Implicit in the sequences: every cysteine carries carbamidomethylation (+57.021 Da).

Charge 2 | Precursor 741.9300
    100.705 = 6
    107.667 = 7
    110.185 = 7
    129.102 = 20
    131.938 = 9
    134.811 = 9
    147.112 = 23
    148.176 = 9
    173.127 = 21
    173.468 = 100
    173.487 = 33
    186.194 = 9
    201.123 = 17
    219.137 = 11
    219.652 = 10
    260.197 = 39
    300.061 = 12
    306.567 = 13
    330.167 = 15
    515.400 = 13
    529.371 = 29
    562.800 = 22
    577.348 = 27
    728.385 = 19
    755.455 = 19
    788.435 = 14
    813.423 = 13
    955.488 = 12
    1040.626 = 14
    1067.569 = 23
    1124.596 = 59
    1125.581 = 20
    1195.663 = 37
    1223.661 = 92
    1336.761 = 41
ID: SLEIERPEIGVLK
Conf.: very strong
Modified residues: none
Molecular formula: C66H115N17O21
Theoretical neutral mass: 1481.8453 Da
Precursor mass error: +0.1 ppm
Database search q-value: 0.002
From protein: Aldose reductase YakC (yak3, B6JUU4)
Location: 183-195
Organism: Schizosaccharomyces japonicus
Specificity: one end was not made by the enzyme
Peak assignments: y1-H2O = 129.102 | y1 = 147.112 | a2 = 173.127 | b2 = 201.123 | y2 = 260.197 | b3 = 330.167 | y5 = 529.371 | b10++ = 562.800 | y10++ = 577.348 | b6 = 728.385 | y7 = 755.455 | y9 = 1040.626 | b9 = 1067.569 | b10 = 1124.596 | a11 = 1195.663 | b11 = 1223.661 | b12 = 1336.761

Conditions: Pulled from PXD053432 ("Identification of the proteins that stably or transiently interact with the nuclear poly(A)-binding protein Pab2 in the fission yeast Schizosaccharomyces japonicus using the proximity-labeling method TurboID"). Sample organism: Schizosaccharomyces japonicus. Sample details: material: vegetative cells; genotype: Pab2-TurboID fusion; treatment: bait: Pab2-TurboID proximity labeling; extract: streptavidin enrichment of biotinylated proteins. Proteolysis was carried out with trypsin. Instrument and fragmentation method: Orbitrap Fusion, HCD.